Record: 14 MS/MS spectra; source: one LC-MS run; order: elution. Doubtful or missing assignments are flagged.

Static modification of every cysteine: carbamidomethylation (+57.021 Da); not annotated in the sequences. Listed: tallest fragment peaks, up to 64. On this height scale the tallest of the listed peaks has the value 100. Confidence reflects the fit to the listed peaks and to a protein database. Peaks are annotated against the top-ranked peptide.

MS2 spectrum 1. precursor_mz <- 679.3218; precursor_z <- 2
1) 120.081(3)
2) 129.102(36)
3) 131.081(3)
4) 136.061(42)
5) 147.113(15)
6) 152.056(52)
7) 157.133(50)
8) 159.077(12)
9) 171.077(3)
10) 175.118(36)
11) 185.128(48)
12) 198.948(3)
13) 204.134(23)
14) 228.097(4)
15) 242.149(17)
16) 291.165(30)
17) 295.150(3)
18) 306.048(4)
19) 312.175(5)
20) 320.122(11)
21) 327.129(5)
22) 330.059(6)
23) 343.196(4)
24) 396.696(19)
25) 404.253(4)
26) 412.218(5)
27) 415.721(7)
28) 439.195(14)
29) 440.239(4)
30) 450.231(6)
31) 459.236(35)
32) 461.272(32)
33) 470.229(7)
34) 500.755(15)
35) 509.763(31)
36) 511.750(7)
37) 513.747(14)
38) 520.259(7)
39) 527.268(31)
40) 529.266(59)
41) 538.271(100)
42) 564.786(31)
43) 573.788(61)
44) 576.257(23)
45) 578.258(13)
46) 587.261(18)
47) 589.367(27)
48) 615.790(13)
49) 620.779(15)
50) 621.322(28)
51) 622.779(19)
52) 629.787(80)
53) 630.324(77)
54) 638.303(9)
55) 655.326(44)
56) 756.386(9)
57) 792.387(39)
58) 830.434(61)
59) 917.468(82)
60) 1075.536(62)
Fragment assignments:
- 147.113: y(1) +K
- 204.134: y(2) +G
- 291.165: y(3) +S
- 404.253: y(4) +L
- 461.272: y(5) +G
- 589.367: y(6) +K
- 587.261: y(12)^2+
- 622.779: y(13)^2+ +A
- 185.128: b(2) +LA
- 242.149: b(3) +G
- 343.196: b(4) +T
- 129.102: y(1)-H2O
- 830.434: y(9)-H3PO4
- 415.721: y(9)-H3PO4^2+
- 917.468: y(10)-H3PO4
- 459.236: y(10)-H3PO4^2+
- 509.763: y(11)-H3PO4^2+
- 1075.536: y(12)-H3PO4
- 538.271: y(12)-H3PO4^2+
- 578.258: y(12)-H2O^2+
- 573.788: y(13)-H3PO4^2+
- 412.218: b(5)-H2O
- 157.133: a(2)
- 131.081: GT-CO internal
- 159.077: GT internal
Peptide call: LAGTSGS(ph)DKGLSGK, very strong
Monoisotopic mass: 1356.6286 Da
Intensity explained: 52%
Residues the ladder does not order: S5-D8

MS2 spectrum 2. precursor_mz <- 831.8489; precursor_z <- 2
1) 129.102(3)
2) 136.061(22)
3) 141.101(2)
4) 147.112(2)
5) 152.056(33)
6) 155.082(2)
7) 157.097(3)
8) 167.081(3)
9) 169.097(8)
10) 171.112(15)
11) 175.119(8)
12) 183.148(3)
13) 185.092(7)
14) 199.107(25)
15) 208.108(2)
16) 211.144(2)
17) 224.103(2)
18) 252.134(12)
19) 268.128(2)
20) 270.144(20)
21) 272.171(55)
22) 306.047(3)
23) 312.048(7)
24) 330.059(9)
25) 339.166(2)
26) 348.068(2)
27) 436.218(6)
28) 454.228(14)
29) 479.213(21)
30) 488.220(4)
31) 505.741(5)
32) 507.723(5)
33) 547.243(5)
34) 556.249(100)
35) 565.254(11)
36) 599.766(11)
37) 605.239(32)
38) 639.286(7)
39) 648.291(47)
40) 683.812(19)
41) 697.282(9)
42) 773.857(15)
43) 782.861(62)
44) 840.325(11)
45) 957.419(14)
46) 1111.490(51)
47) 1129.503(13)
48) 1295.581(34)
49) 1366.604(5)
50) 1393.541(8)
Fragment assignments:
- 175.119: y(1) +R
- 272.171: y(2) +P
- 605.239: y(12)^2+
- 1393.541: y(14) +PS
- 697.282: y(14)^2+
- 199.107: b(2) +TP
- 270.144: b(3) +A
- 454.228: b(5) +PS
- 957.419: y(10)-H3PO4
- 479.213: y(10)-H3PO4^2+
- 507.723: y(11)-H3PO4^2+
- 1111.490: y(12)-H3PO4
- 556.249: y(12)-H3PO4^2+
- 599.766: y(13)-H3PO4^2+
- 1295.581: y(14)-H3PO4
- 648.291: y(14)-H3PO4^2+
- 1366.604: y(15)-H3PO4
- 683.812: y(15)-H3PO4^2+
- 252.134: b(3)-H2O
- 436.218: b(5)-H2O
- 171.112: a(2)
- 782.861: p-H3PO4^2+
- 141.101: PA-CO internal
- 155.082: PG internal
- 157.097: PS-CO internal
- 167.081: PS-H2O internal
- 169.097: PA internal
- 185.092: PS internal
- 339.166: PSPG internal
Peptide call: TPAPSPGPGSCGSAS(ph)PR, strong; TPAPSPGPGSCGS(ph)ASPR, very weak
The fragments leave the site open.
Monoisotopic mass: 1661.6869 Da
Intensity explained: 79%
Residues the ladder does not order: T1-P2, P4-S5, P6-S15

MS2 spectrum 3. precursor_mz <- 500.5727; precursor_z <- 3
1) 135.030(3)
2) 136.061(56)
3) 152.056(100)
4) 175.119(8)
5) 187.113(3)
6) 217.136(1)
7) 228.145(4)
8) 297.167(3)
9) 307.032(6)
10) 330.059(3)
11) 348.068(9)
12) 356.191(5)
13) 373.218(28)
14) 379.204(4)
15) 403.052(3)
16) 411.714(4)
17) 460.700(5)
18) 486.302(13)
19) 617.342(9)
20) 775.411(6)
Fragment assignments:
- 175.119: y(1) +R
- 373.218: y(3) +PT
- 187.113: y(3)^2+
- 486.302: y(4) +L
- 617.342: y(5) +M
- 775.411: y(7) +GT
- 228.145: b(2) +RA
- 356.191: y(3)-NH3
- 379.204: y(7)-H2O^2+
- 297.167: b(3)-H3PO4
Peptide call: RAS(ph)GTTAGTMLPTR, weak; RASGT(ph)TAGTMLPTR, very weak; RASGTT(ph)AGTMLPTR, very weak
The fragments leave the site open.

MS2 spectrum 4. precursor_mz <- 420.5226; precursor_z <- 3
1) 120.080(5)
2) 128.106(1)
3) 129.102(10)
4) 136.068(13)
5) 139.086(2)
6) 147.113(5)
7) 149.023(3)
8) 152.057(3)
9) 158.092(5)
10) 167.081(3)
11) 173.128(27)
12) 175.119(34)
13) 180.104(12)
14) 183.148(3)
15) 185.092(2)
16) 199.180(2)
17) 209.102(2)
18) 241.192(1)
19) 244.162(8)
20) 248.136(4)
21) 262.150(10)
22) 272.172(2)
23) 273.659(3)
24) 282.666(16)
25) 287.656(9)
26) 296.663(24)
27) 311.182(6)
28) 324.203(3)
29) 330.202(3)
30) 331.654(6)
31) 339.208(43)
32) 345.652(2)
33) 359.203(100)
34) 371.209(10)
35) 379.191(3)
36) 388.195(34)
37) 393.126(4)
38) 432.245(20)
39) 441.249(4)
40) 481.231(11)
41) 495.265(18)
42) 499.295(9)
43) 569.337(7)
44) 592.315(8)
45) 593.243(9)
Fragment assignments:
- 175.119: y(1) +R
- 262.150: y(2) +S
- 359.203: y(3) +P
- 180.104: y(3)^2+
- 569.337: y(5) +PL
- 158.092: y(1)-NH3
- 481.231: y(8)-H3PO4^2+
- 593.243: b(5)-H3PO4
- 345.652: b(6)-H3PO4^2+
- 173.128: a(2)
- 167.081: PS-H2O internal
- 185.092: PS internal
Peptide call: SLS(ph)RS(ph)PLPSR, weak; S(ph)LSRS(ph)PLPSR, very weak; S(ph)LS(ph)RSPLPSR, very weak
The fragments leave the site open.

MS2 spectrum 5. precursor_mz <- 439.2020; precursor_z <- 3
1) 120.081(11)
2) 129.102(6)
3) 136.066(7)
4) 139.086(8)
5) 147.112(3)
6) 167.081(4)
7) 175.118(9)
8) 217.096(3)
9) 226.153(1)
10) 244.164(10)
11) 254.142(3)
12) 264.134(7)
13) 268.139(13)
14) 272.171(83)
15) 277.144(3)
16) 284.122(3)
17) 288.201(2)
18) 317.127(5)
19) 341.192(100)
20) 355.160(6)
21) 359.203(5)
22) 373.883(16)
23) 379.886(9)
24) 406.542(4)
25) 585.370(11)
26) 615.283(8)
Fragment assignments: nothing assigned
Peptide call: not identified

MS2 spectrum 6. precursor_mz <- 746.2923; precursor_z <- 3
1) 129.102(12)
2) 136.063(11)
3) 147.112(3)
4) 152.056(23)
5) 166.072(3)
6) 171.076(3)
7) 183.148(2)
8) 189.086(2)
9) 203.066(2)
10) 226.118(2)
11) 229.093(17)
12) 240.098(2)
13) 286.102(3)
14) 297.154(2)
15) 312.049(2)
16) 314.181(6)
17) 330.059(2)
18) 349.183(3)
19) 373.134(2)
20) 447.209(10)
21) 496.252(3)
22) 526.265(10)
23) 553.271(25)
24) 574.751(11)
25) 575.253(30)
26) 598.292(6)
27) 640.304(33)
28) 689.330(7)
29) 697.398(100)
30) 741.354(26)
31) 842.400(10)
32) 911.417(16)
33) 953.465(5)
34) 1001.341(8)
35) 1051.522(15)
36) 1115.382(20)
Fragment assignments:
- 349.183: y(3) +SSR
- 496.252: y(4) +F
- 553.271: y(5) +G
- 640.304: y(6) +S
- 741.354: y(7) +T
- 842.400: y(8) +T
- 203.066: b(2) +DS
- 1001.341: b(9)
- 1115.382: b(10) +N
- 911.417: y(9)-H3PO4
- 286.102: b(3)-H2O
- 373.134: b(4)-H2O
Peptide call: DSTSQHDDDNIS(ph)TTSGFSSR, very strong
Monoisotopic mass: 2235.8553 Da
Intensity explained: 35%
Residues the ladder does not order: D1-S2, T3-D9, I11-S12, S18-R20

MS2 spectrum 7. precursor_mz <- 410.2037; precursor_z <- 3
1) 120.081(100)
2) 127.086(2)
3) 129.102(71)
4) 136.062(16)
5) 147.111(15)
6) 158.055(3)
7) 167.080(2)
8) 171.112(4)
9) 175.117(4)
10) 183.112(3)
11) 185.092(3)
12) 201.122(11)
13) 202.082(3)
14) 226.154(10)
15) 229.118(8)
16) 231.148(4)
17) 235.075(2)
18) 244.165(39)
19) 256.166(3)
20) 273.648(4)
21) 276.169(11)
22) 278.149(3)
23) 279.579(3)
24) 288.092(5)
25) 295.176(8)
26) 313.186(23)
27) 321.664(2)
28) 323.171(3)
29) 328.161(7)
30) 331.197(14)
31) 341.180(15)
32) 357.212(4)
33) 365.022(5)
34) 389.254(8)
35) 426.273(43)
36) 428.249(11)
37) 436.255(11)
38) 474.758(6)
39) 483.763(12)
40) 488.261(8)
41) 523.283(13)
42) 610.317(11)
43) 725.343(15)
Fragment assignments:
- 147.111: y(1) +K
- 244.165: y(2) +P
- 331.197: y(3) +S
- 276.169: b(2) +FK
- 389.254: b(3) +I
- 129.102: y(1)-H2O
- 226.154: y(2)-H2O
- 313.186: y(3)-H2O
- 426.273: y(4)-H2O
- 167.080: SP-H2O internal
- 183.112: IS-H2O internal
- 185.092: SP internal
- 201.122: IS internal
- 229.118: ID internal
- 357.212: KID internal
- 120.081: immonium F
Peptide call: FKIDS(ph)NISPK, moderate; FKIDSNIS(ph)PK, very weak
The fragments leave the site open.

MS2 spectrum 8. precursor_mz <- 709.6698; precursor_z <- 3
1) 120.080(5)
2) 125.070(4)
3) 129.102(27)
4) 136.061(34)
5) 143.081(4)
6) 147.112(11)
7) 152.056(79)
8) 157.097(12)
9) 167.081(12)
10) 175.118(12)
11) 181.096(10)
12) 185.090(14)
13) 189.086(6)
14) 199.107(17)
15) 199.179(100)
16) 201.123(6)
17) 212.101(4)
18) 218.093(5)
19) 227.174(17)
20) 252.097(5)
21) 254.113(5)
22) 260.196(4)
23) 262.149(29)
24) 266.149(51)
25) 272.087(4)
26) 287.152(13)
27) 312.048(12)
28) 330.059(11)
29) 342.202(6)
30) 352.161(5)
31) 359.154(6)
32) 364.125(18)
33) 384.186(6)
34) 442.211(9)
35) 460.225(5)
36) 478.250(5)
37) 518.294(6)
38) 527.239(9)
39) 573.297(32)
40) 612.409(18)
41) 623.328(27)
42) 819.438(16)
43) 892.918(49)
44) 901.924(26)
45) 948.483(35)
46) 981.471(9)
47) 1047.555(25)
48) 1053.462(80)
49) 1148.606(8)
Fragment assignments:
- 147.112: y(1) +K
- 260.196: y(2) +L
- 518.294: y(5) +GNS
- 227.174: b(2) +LI
- 342.202: b(3) +D
- 129.102: y(1)-H2O
- 901.924: y(19)-H3PO4^2+
- 199.179: a(2)
Peptide call: LIDSSGSASVLTHS(ph)SSGNSLK, very weak; LIDSSGSASVLTHSS(ph)SGNSLK, very weak; LIDSSGSASVLT(ph)HSSSGNSLK, very weak; LIDSSGSASVLTHSSS(ph)GNSLK, very weak
The fragments leave the site open.

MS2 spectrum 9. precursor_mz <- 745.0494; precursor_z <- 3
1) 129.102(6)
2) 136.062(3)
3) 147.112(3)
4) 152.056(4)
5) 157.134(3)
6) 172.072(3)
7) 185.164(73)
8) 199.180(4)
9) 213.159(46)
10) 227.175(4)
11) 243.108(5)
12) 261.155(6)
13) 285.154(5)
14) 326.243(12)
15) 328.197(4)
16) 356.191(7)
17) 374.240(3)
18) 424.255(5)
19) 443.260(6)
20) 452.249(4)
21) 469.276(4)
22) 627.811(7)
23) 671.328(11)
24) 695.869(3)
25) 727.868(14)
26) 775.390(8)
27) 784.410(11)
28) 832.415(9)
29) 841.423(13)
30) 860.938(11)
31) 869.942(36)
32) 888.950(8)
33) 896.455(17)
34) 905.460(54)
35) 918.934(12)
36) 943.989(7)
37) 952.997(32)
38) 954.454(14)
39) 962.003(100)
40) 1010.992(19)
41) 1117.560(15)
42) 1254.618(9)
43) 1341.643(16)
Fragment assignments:
- 147.112: y(1) +K
- 261.155: y(2) +N
- 374.240: y(3) +I
- 918.934: y(16)^2+
- 954.454: y(17)^2+ +A
- 1010.992: y(18)^2+ +L
- 213.159: b(2) +VI
- 326.243: b(3) +L
- 129.102: y(1)-H2O
- 443.260: y(4)-H3PO4
- 1117.560: y(10)-H3PO4
- 1254.618: y(11)-H3PO4
- 627.811: y(11)-H3PO4^2+
- 1341.643: y(12)-H3PO4
- 671.328: y(12)-H3PO4^2+
- 727.868: y(13)-H3PO4^2+
- 784.410: y(14)-H3PO4^2+
- 869.942: y(16)-H3PO4^2+
- 905.460: y(17)-H3PO4^2+
- 962.003: y(18)-H3PO4^2+
- 185.164: a(2)
- 172.072: GN internal
- 199.180: IL-CO internal
- 227.175: IL internal
- 243.108: AGN internal
- 285.154: GNL internal
- 356.191: LAGN internal
Peptide call: VILAGNLLSHSTQSRDS(ph)INK, weak; VILAGNLLSHSTQS(ph)RDSINK, very weak; VILAGNLLSHS(ph)TQSRDSINK, very weak; VILAGNLLSHST(ph)QSRDSINK, very weak
The fragments leave the site open.

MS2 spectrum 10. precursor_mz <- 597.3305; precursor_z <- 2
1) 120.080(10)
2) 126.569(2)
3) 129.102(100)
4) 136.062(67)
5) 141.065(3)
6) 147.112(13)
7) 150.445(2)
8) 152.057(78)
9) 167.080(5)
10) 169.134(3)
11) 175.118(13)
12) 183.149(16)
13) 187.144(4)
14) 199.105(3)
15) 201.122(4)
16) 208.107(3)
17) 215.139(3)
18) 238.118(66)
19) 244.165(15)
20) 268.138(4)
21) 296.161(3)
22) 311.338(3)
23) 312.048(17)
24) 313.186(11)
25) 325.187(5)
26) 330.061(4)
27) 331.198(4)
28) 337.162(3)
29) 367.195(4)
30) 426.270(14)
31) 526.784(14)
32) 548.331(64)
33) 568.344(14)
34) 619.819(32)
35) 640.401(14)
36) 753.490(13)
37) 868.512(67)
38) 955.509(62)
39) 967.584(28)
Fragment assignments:
- 147.112: y(1) +K
- 244.165: y(2) +P
- 129.102: y(1)-H2O
- 313.186: y(3)-H3PO4
- 426.270: y(4)-H3PO4
- 640.401: y(6)-H3PO4
- 753.490: y(7)-H3PO4
- 868.512: y(8)-H3PO4
- 967.584: y(9)-H3PO4
- 325.187: b(3)-H2O
- 548.331: p-H3PO4^2+
Peptide call: KVDLTLLS(ph)PK, strong; KVDLT(ph)LLSPK, very weak
The fragments leave the site open.
Monoisotopic mass: 1192.6468 Da
Intensity explained: 44%
Residues the ladder does not order: K1-S8

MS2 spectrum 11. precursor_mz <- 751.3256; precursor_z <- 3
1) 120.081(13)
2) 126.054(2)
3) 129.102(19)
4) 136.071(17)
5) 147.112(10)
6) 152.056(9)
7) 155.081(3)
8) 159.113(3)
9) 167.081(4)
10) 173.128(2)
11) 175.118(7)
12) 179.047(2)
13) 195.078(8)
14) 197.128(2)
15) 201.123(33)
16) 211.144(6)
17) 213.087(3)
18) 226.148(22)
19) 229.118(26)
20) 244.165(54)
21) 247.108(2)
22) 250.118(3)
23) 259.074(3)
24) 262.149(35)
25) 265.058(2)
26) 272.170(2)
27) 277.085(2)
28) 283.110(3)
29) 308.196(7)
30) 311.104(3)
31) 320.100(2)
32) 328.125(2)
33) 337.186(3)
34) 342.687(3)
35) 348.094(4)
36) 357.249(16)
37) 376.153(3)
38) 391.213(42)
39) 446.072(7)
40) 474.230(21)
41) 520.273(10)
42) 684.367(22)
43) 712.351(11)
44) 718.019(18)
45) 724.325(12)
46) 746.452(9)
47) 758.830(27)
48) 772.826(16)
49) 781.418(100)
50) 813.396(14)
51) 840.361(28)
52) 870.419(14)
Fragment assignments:
- 175.118: y(1) +R
- 262.149: y(2) +S
- 474.230: y(4) +PD
- 684.367: y(6) +PI
- 342.687: y(6)^2+
- 781.418: y(7) +P
- 391.213: y(7)^2+
- 265.058: b(2) +S(ph)P
- 446.072: b(3) +T(ph)
- 167.081: b(2)-H3PO4
- 348.094: b(3)-H3PO4
- 308.196: PPI internal
- 520.273: PPIPD internal
Peptide call: S(ph)PT(ph)PPSSAGLGSNSAPPIPDSR, moderate; S(ph)PTPPSSAGLGSNS(ph)APPIPDSR, very weak; S(ph)PTPPSSAGLGS(ph)NSAPPIPDSR, very weak
The fragments leave the site open.

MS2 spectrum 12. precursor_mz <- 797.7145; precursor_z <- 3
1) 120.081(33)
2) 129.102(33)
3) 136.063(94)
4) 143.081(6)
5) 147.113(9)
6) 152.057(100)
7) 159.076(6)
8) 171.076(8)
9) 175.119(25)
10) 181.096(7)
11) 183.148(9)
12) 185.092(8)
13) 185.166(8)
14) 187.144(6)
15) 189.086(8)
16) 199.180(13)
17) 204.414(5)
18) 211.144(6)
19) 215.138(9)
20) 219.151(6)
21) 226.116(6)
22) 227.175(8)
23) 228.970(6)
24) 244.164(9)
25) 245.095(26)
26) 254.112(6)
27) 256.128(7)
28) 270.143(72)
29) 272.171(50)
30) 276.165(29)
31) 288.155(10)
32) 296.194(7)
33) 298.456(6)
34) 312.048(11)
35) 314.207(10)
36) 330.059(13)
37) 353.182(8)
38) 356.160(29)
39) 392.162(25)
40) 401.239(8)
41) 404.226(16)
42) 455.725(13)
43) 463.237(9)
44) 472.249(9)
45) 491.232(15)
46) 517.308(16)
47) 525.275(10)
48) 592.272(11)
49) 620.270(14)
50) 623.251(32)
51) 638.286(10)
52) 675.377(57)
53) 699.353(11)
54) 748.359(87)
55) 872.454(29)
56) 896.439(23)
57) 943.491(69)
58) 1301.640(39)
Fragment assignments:
- 175.119: y(1) +R
- 276.165: y(2) +T
- 404.226: y(3) +Q
- 517.308: y(4) +L
- 675.377: y(6) +GT
- 189.086: b(2) +ST
- 288.155: b(3) +V
- 401.239: b(4) +L
- 872.454: y(8)-H3PO4
- 943.491: y(9)-H3PO4
- 472.249: y(9)-H3PO4^2+
- 1301.640: y(12)-H3PO4
- 896.439: y(16)-H3PO4^2+
- 171.076: b(2)-H2O
- 270.143: b(3)-H2O
- 296.194: TVL-H2O internal
- 314.207: TVL internal
- 392.162: PM(ox)F internal
- 491.232: PM(ox)FV internal
- 620.270: PM(ox)FVE internal
- 120.081: immonium F
Peptide call: STVLTPM(ox)FVETQAS(ph)QGTLQTR, very strong
Monoisotopic mass: 2390.1189 Da
Intensity explained: 43%
Residues the ladder does not order: S1-T2, T5-Q15, G16-T17

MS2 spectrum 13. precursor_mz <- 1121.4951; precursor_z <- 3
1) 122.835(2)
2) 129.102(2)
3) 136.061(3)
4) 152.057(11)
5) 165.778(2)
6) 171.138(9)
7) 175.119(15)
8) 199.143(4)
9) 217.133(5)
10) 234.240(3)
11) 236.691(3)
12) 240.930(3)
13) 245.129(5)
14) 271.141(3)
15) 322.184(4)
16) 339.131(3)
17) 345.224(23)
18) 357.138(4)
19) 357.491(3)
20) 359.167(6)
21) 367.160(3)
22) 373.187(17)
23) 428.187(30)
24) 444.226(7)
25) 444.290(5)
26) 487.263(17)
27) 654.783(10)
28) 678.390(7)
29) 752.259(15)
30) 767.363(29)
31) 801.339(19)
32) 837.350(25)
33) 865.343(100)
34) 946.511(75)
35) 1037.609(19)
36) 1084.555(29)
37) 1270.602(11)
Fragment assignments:
- 175.119: y(1) +R
- 345.224: y(3) +GL
- 444.290: y(4) +V
- 678.390: y(6) +SF
- 946.511: y(9) +PGN
- 359.167: b(3) +RSD
- 752.259: b(6) +S(ph)PE
- 865.343: b(7) +I
- 654.783: b(11)^2+
- 428.187: b(4)-H3PO4
- 767.363: b(7)-H3PO4
- 837.350: a(7)
- 217.133: PF-CO internal
- 245.129: PF internal
- 271.141: QAA internal
- 357.138: GPSD internal
- 373.187: PFQ internal
- 444.226: PFQA internal
Peptide call: RSDS(ph)PEIPFQAAAGPSDGLDASS(ph)PGNSFVGLR, moderate; RSDS(ph)PEIPFQAAAGPSDGLDAS(ph)SPGNSFVGLR, very weak
The fragments leave the site open.

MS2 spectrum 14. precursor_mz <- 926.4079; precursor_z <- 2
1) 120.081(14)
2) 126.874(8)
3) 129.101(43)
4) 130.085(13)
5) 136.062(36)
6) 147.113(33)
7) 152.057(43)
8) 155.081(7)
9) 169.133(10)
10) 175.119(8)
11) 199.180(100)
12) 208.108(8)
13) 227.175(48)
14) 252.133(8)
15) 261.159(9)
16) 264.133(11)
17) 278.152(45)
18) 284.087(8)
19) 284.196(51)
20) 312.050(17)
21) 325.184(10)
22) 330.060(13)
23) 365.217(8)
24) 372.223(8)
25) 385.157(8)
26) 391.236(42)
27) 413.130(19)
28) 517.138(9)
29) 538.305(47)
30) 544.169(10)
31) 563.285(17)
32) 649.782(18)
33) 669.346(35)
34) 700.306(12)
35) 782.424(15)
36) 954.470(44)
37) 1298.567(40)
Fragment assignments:
- 147.113: y(1) +K
- 278.152: y(2) +M
- 391.236: y(3) +L
- 538.305: y(4) +F
- 669.346: y(5) +M
- 782.424: y(6) +L
- 954.470: y(8) +GD
- 227.175: b(2) +II
- 284.196: b(3) +G
- 129.101: y(1)-H2O
- 130.085: y(1)-NH3
- 1298.567: y(11)-H3PO4
- 649.782: y(11)-H3PO4^2+
- 700.306: y(12)-H3PO4^2+
- 199.180: a(2)
- 261.159: FL internal
- 120.081: immonium F
Peptide call: IIGATDS(ph)CGDLMFLMK, very strong
Monoisotopic mass: 1850.8018 Da
Intensity explained: 70%
Residues the ladder does not order: A4-C8, G9-D10

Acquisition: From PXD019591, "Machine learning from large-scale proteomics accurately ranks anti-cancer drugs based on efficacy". The sample was sourced from Homo sapiens. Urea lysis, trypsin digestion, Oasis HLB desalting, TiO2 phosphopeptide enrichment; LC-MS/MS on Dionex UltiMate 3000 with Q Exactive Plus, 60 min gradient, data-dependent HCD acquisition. Sample details: material: cancer cell line. The peptides result from digestion with trypsin. Acquisition was done on Q Exactive Plus.